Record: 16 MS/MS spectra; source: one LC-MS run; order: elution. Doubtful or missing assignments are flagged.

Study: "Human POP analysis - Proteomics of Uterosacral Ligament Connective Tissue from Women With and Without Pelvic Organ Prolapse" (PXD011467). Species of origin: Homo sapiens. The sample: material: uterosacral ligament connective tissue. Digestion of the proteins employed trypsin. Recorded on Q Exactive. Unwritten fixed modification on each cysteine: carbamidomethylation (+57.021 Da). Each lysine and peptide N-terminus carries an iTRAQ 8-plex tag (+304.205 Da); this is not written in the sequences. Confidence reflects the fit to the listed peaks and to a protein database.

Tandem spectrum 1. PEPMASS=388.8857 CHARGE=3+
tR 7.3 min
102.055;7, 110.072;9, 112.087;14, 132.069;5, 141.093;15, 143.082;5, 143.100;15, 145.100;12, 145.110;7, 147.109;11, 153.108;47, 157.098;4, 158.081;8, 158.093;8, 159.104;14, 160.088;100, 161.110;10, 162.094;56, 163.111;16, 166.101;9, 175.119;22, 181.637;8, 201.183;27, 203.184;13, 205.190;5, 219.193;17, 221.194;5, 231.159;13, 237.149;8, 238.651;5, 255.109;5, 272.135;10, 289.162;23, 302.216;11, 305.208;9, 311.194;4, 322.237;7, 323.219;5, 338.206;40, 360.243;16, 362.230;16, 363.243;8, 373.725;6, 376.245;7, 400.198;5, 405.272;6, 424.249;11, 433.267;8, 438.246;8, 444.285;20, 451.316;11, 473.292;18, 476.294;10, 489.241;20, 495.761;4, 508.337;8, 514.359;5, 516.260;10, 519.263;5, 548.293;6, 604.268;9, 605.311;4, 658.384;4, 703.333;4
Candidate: RVDAENR via the M+1 peak
Chance of being right: 99%
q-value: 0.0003
Source protein: Prelamin-A/C (LMNA, P02545)
Species: Homo sapiens
Ions assigned: immonium E 102.055, immonium R-NH3 112.087, y1-NH3 158.093, y1 175.119, b1²⁺ 231.159, y2-NH3 272.135, y2 289.162, b3²⁺ 338.206, b4²⁺ 373.725, y3-H2O 400.198, b5²⁺ 438.246, y4 489.241, y5 604.268, b3-NH3 658.384, y6 703.333

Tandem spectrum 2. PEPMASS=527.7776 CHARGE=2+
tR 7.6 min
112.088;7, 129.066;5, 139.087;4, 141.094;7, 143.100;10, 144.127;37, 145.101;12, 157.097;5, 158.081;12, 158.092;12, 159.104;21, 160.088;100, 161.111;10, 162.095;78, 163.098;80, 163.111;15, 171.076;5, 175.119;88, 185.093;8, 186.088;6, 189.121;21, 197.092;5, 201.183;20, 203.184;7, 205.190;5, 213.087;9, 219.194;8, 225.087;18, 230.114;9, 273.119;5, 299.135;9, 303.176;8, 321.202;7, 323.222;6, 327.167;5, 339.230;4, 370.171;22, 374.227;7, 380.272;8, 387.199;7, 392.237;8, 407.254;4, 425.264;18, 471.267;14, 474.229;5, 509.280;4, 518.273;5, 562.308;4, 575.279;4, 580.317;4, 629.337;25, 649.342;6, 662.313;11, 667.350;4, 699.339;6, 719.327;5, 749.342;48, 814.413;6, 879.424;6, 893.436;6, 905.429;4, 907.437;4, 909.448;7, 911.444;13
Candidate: SSTSPDR via the M+1 peak
Chance of being right: 98%
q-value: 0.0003
Source protein: Alpha-1B-glycoprotein (A1BG, P04217)
Species: Homo sapiens
Ions assigned: immonium R-NH3 112.088, y1-NH3 158.092, y1 175.119, y2-NH3 273.119, y3-NH3 370.171, y3 387.199, b1 392.237, y4 474.229, precursor-H2O²⁺ 518.273, b3-H2O 562.308, y5 575.279, b3 580.317, b4-H2O 649.342, y6 662.313, b4 667.350, b6 879.424

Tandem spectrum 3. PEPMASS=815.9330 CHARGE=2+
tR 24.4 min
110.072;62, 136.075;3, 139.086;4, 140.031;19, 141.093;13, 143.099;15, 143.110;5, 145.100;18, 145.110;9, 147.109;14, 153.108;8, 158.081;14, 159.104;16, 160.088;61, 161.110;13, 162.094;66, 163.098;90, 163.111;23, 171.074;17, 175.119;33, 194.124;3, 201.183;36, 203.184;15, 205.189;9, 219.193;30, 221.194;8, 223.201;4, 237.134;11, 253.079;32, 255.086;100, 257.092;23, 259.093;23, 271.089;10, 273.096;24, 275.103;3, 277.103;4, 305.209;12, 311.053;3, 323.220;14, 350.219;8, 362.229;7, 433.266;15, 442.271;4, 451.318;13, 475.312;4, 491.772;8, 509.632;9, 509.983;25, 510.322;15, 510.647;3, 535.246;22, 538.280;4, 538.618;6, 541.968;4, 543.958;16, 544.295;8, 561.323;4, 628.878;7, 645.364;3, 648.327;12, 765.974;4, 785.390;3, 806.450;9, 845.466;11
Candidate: QAGLGNHLSGSER via the M+1 peak
Chance of being right: 65%
Not ruled out: something unlisted (prob. 35%)
Ions assigned: immonium H 110.072, y1 175.119, tag ion 305.209, b1 433.266, b7²⁺ 491.772, y5 535.246, b3-NH3 544.295, b3 561.323, y6 648.327, y7 785.390, b6 845.466

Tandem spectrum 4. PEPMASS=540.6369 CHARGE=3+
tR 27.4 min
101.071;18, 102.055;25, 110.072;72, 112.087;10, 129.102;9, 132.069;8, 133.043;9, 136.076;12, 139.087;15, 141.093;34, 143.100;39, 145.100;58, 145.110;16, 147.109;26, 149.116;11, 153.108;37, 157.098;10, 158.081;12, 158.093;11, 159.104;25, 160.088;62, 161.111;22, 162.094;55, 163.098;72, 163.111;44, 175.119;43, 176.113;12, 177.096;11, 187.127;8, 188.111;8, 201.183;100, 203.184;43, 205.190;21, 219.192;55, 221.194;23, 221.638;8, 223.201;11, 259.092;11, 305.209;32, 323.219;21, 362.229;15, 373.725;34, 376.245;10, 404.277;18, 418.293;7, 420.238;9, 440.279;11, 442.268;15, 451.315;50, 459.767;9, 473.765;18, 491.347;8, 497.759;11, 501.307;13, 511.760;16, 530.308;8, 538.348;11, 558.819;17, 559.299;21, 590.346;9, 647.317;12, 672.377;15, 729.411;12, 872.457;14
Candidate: GRLDAELGAQQR via the M+2 peak
Chance of being right: 75%
Not ruled out: something unlisted (prob. 25%)
Ions assigned: immonium Q 101.071, immonium E 102.055, immonium R-NH3 112.087, y1-NH3 158.093, y1 175.119, b1 362.229, b4²⁺ 373.725, b6²⁺ 473.765, b2-NH3 501.307, b7²⁺ 530.308, b8²⁺ 558.819, y5 559.299, y6 672.377, b4-NH3 729.411, y8 872.457

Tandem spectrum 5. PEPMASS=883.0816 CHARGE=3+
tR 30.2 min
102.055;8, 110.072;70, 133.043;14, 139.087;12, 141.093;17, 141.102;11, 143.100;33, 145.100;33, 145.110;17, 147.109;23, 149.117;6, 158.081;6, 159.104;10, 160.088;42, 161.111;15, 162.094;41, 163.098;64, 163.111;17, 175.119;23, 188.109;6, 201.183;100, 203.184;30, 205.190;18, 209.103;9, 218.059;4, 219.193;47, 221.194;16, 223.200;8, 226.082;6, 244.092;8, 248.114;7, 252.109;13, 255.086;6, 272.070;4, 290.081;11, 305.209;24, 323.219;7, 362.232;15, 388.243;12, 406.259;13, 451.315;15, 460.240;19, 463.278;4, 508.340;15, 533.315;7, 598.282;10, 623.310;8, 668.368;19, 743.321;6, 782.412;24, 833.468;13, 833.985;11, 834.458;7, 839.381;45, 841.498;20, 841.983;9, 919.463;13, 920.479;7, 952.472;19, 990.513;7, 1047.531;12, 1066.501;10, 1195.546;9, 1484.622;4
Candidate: TGCTDINECEIGAHNCGK via the M+3 peak
Chance of being right: 99%
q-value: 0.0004
Source protein: Fibrillin-1 (FBN1, P35555)
Species: Homo sapiens
Ions assigned: immonium E 102.055, immonium H 110.072, immonium C(cam) 133.043, tag ion 305.209, b1 406.259, y1 451.315, y5²⁺ 460.240, b2 463.278, y2 508.340, b3 623.310, y3 668.368, y4 782.412, b5 839.381, y5 919.463, b6 952.472, y6 990.513, y7 1047.531, b7 1066.501, b8 1195.546, b10 1484.622

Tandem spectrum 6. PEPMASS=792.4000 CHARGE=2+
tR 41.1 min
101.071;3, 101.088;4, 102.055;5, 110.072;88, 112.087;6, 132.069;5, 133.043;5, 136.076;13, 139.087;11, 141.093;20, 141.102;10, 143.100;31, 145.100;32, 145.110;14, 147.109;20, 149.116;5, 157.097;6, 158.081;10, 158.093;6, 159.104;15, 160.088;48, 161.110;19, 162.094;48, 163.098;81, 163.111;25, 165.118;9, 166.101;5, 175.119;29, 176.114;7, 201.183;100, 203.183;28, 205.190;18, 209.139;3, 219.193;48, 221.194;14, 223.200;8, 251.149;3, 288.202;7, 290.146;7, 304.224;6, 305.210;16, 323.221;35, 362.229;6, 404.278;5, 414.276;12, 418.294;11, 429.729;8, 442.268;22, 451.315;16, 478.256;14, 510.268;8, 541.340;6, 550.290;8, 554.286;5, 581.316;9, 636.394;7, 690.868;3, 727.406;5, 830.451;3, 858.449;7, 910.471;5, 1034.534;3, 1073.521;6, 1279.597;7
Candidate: unidentified

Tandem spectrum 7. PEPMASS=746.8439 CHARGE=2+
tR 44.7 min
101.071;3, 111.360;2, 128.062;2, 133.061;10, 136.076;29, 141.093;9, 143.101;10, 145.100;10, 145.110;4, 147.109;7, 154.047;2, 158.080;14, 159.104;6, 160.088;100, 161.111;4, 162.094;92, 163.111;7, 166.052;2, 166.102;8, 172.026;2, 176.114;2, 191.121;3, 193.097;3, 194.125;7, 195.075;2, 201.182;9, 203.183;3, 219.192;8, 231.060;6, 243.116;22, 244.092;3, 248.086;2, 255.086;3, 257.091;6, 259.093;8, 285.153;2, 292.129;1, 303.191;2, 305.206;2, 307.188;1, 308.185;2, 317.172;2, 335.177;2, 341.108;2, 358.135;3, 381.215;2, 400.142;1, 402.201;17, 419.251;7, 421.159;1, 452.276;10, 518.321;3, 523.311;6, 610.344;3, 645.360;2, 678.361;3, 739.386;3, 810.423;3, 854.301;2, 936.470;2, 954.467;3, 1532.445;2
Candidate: FASEASGYQDN
Chance of being right: 95%
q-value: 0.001
Source protein: Desmin (DES, P17661)
Species: Homo sapiens
Ions assigned: immonium Q 101.071, y1 133.061, immonium Y 136.076, y2-NH3 231.060, y2 248.086, y3-H2O 358.135, b1 452.276, b2 523.311, b3 610.344, b4 739.386, b5 810.423, b7-H2O 936.470, b7 954.467

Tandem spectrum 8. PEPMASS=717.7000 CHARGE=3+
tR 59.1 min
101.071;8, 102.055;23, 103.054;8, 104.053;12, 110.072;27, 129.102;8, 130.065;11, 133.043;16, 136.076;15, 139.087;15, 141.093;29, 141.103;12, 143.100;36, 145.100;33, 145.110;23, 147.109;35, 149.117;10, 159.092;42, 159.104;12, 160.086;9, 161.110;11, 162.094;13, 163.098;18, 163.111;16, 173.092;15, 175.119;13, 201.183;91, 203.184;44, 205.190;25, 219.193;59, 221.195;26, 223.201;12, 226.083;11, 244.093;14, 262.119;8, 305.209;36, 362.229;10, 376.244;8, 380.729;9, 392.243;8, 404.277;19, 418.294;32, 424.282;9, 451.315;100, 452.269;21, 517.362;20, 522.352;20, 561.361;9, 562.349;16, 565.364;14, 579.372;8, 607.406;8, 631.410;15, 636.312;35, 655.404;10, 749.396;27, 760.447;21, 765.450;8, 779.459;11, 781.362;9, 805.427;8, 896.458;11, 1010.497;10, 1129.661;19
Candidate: SEDLFNEMNWQK via the M+2 peak
Chance of being right: 98%
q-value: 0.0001
Source protein: Inositol 1,4,5-trisphosphate-gated calcium channel ITPR1 (ITPR1, Q14643)
Species: Homo sapiens
Ions assigned: immonium Q 101.071, immonium E 102.055, immonium M 104.053, immonium W 159.092, tag ion 305.209, b1 392.243, y1 451.315, y2-H2O 561.361, y2-NH3 562.349, y2 579.372, b3 636.312, b4 749.396, y3 765.450, b5 896.458, b6 1010.497

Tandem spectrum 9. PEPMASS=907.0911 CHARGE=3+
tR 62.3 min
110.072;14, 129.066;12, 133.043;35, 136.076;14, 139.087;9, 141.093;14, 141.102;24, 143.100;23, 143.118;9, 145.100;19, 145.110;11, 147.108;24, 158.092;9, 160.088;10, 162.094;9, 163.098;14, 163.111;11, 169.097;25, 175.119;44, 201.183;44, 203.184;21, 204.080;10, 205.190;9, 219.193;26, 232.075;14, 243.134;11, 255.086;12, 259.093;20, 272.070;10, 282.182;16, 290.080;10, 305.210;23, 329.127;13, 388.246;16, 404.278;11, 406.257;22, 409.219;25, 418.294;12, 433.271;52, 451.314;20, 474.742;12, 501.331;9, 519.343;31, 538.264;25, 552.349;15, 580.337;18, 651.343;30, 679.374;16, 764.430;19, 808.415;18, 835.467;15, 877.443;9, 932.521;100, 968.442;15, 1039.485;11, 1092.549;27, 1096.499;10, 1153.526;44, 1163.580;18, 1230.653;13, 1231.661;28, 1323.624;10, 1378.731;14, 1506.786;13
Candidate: TLCECAGGLECACPALLEYAR via the M+1 peak
Chance of being right: 99%
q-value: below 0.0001
Source protein: von Willebrand factor (VWF, P04275)
Species: Homo sapiens
Ions assigned: AG internal 129.066, immonium C(cam) 133.043, immonium Y 136.076, PA-CO internal 141.102, y1-NH3 158.092, PA internal 169.097, y1 175.119, CA-CO internal 204.080, CA internal 232.075, LE internal 243.134, CE-H2O internal 272.070, PAL internal 282.182, CE internal 290.080, tag ion 305.210, ACP internal 329.127, b1 406.257, y3 409.219, b2-H2O 501.331, b2 519.343, y4 538.264, y5 651.343, b3 679.374, y6 764.430, b4 808.415, y7 835.467, y8 932.521, b5 968.442, b6 1039.485, y9 1092.549, b7 1096.499, b8 1153.526, y10 1163.580, y11 1323.624

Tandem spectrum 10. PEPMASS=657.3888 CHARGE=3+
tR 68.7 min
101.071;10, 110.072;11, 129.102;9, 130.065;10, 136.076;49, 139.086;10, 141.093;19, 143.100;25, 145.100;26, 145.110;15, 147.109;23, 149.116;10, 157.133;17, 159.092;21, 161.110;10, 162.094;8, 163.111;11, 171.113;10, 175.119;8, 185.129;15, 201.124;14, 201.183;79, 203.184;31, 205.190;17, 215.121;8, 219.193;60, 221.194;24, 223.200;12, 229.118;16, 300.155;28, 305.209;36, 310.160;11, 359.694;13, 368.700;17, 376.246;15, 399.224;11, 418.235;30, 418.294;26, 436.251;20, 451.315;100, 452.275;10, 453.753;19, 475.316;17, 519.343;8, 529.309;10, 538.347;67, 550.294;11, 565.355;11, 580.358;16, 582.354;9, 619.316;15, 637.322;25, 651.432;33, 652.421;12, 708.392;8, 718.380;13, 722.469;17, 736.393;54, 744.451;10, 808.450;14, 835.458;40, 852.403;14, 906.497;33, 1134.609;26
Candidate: MNSVVALDLAISK via the M+1 peak
Chance of being right: 99%
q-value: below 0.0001
Source protein: Nidogen-1 (NID1, P14543)
Species: Homo sapiens
Ions assigned: ALD internal 300.155, tag ion 305.209, VALD internal 399.224, b1 436.251, y1 451.315, y2 538.347, b2 550.294, b3-H2O 619.316, b3 637.322, y3 651.432, b4-H2O 718.380, y4 722.469, b4 736.393, b5 835.458, b6 906.497, b8 1134.609

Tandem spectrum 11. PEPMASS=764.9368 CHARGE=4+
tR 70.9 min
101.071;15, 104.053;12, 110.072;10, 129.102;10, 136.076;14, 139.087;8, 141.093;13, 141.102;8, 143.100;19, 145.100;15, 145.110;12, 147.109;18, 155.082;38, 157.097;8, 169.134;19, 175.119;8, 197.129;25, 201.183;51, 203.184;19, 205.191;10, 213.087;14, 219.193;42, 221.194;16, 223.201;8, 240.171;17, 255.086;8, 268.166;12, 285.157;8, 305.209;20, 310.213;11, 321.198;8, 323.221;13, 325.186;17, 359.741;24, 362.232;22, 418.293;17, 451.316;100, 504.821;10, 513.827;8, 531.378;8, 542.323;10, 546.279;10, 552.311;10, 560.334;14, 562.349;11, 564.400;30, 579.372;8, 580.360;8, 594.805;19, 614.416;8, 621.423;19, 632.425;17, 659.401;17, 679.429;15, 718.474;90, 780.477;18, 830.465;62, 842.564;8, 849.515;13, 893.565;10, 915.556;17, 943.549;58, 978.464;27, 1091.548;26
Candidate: GPTVGGGLPGIGVQGLEGNLQMPGIK via the M+2 peak
Chance of being right: 85%
Not ruled out: something unlisted (prob. 15%)
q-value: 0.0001
Source protein: Neuroblast differentiation-associated protein AHNAK (AHNAK, Q09666)
Species: Homo sapiens
Ions assigned: immonium Q 101.071, immonium M 104.053, GLP internal 268.166, GVQ internal 285.157, tag ion 305.209, GGLP internal 325.186, y4²⁺ 359.741, b1 362.232, y1 451.316, b3-H2O 542.323, PGIGVQ internal 552.311, b3 560.334, y2 564.400, y3 621.423, b4 659.401, y4 718.474, b7 830.465, y5 849.515, a8 915.556, b8 943.549

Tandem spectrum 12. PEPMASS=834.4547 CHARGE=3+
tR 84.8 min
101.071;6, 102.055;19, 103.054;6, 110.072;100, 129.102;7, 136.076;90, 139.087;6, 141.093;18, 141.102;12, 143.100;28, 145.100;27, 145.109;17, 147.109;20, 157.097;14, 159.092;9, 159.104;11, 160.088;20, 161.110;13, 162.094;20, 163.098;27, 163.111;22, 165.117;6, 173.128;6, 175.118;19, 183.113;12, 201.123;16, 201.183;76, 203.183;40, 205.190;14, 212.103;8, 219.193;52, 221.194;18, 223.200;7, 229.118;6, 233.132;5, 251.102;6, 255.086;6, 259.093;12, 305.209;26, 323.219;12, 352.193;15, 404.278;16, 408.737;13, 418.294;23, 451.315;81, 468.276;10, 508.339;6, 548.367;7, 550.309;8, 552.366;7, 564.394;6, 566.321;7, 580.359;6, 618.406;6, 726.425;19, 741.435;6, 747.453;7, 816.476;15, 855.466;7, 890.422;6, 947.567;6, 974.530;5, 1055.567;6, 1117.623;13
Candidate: LSLESLTSYFSIESSTK via the M+1 peak
Chance of being right: 99%
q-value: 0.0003
Source protein: Apolipoprotein B-100 (APOB, P04114)
Species: Homo sapiens
Ions assigned: immonium E 102.055, immonium Y 136.076, tag ion 305.209, b1 418.294, y1 451.315, y2 552.366, b3 618.406, y4 726.425, b4 747.453, b5-H2O 816.476, y5 855.466, b6 947.567, b8-H2O 1117.623

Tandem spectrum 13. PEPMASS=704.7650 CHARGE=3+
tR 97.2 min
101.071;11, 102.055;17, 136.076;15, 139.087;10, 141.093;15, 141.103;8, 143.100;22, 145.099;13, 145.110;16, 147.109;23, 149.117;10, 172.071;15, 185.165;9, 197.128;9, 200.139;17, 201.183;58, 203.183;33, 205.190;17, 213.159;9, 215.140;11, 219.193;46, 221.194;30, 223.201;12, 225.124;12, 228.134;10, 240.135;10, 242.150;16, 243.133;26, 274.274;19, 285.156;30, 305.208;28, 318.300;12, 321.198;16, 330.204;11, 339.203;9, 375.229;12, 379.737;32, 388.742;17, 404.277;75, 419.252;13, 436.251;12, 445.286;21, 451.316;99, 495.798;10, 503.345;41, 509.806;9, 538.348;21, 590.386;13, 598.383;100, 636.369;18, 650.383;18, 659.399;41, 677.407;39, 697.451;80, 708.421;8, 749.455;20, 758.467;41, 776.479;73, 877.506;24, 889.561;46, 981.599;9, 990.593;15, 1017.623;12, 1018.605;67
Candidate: VVSSVLQ[Deamidated]LGNIVFK
Chance of being right: 99%
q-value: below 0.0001
Source protein: Myosin-11 (MYH11, P35749)
Species: Homo sapiens
Ions assigned: GN internal 172.071, VL-CO internal 185.165, NI-CO internal 200.139, VL internal 213.159, LQ[Deamidated]-CO internal 215.140, NI internal 228.134, LQ[Deamidated] internal 243.133, LGN internal 285.156, tag ion 305.208, b1 404.277, y1 451.316, b2 503.345, y2 598.383, b4-H2O 659.399, b4 677.407, y3 697.451, b5-H2O 758.467, b5 776.479, b6 889.561, y6 981.599, b7 1018.605

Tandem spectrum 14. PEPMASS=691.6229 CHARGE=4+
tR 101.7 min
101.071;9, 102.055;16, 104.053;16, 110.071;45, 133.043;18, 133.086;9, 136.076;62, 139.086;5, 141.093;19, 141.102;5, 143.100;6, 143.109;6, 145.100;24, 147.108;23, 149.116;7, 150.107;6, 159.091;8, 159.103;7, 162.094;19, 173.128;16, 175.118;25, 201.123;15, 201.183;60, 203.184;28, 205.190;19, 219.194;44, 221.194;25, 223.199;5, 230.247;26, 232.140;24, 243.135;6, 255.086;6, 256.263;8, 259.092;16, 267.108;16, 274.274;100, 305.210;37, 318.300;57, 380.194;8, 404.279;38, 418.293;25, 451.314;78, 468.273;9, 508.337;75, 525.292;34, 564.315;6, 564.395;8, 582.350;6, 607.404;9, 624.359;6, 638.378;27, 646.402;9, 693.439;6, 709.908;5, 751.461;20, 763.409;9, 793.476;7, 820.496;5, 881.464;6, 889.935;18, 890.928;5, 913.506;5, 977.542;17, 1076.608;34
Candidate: YGIICMEDLIHEIYTVGK via the M+1 peak
Chance of being right: 90%
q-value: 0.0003
Source protein: Large ribosomal subunit protein uL30 (RPL7, P18124)
Species: Homo sapiens
Ions assigned: immonium E 102.055, immonium M 104.053, immonium H 110.071, immonium C(cam) 133.043, immonium Y 136.076, tag ion 305.210, y1 451.314, b1 468.273, y2 508.337, b2 525.292, y3 607.404, b3 638.378, b4 751.461, b12²⁺ 889.935

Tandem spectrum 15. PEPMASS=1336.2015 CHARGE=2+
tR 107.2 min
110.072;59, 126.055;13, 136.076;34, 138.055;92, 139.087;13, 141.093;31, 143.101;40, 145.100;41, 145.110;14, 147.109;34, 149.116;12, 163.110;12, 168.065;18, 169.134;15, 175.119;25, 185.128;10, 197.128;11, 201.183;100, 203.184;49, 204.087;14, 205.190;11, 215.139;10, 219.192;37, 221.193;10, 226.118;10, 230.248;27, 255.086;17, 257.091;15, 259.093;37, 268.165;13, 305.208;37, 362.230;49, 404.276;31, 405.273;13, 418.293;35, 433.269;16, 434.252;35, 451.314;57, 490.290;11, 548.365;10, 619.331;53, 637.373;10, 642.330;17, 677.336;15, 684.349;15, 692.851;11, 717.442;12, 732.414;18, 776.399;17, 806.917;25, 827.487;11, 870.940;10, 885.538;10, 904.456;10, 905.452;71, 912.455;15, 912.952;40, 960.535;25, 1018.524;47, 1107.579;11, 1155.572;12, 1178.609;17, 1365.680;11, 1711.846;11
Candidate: GAGELLDFSLADAVNQEFLTTR
Chance of being right: 85%
Not ruled out: something unlisted (prob. 15%)
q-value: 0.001
Source protein: Desmin (DES, P17661)
Species: Homo sapiens
Ions assigned: y1 175.119, tag ion 305.208, b1 362.230, a2 405.273, b2 433.269, b3 490.290, b4 619.331, y5 637.373, b5 732.414, b6-H2O 827.487, y16-NH3²⁺ 905.452, b7 960.535, y18-NH3²⁺ 1018.524, b8 1107.579, y21²⁺ 1155.572, y10 1178.609, y15 1711.846

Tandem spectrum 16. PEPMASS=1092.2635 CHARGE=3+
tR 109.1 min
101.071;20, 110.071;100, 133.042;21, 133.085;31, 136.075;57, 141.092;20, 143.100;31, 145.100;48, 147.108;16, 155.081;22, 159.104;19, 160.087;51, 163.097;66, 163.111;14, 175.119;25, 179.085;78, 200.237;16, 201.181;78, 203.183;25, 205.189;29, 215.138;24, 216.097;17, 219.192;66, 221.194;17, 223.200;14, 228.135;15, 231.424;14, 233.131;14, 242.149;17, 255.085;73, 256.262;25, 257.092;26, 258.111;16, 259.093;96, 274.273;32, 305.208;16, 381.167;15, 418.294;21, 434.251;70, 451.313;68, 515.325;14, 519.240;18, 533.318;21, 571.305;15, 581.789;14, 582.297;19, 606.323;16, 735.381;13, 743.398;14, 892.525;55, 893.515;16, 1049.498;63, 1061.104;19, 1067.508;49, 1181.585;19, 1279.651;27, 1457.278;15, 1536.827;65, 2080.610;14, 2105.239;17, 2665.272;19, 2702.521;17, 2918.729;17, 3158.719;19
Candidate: EVTSDSGSIVVSGLTPGVEYVYTIQVLR via the M+2 peak
Chance of being right: 90%
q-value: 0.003
Source protein: Fibronectin (FN1, P02751)
Species: Homo sapiens
Ions assigned: immonium Q 101.071, immonium Y 136.075, y1 175.119, tag ion 305.208, b1 434.251, y4 515.325, b2 533.318, y7 892.525, b8-H2O 1049.498, b8 1067.508, b10 1279.651, y13 1536.827